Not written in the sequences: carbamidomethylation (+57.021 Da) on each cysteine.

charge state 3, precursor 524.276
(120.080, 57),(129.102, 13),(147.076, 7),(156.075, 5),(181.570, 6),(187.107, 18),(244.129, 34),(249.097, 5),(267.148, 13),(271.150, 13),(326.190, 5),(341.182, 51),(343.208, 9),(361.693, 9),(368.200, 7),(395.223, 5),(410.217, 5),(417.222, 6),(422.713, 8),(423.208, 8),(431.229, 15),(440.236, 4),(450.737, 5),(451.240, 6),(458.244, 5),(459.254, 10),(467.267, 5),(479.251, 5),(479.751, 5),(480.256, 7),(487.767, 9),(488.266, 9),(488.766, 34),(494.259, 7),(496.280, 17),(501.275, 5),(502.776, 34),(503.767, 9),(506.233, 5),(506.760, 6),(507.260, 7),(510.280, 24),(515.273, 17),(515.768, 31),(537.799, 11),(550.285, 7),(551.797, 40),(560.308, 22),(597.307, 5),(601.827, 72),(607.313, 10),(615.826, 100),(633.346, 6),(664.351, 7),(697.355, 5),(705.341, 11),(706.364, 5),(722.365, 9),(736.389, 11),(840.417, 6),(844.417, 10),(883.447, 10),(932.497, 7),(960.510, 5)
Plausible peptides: {"GGRPPRPAQGQQPPQ": "99%"}
PTMs: none; Monoisotopic mass: 1569.8124 Da; Backbone bonds with an ion: 9 of 14; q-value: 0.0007; Neutral mass: 1569.806 Da
Assigned peaks: 147.076 = y(1) | 244.129 = y(2) | 271.150 = b(3) | 341.182 = y(3) | 368.200 = b(4) | 395.223 = b(8)^2+ | 459.254 = b(9)^2+ | 479.251 = b(10)-NH3^2+ | 479.751 = b(10)-NH3^2+ M+1 | 487.767 = b(10)^2+ | 488.266 = b(10)^2+ M+1 | 551.797 = b(11)^2+ | 607.313 = b(12)-NH3^2+ | 615.826 = b(12)^2+ | 664.351 = b(13)^2+

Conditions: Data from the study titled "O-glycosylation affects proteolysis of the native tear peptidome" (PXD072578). The analysed material came from Homo sapiens. Sample details: material: tear fluid; extract: endogenous peptides (10 kDa filtrate). Enzyme field: none; sample not digested. The measurements used Orbitrap Eclipse as the mass spectrometer and HCD for fragmentation.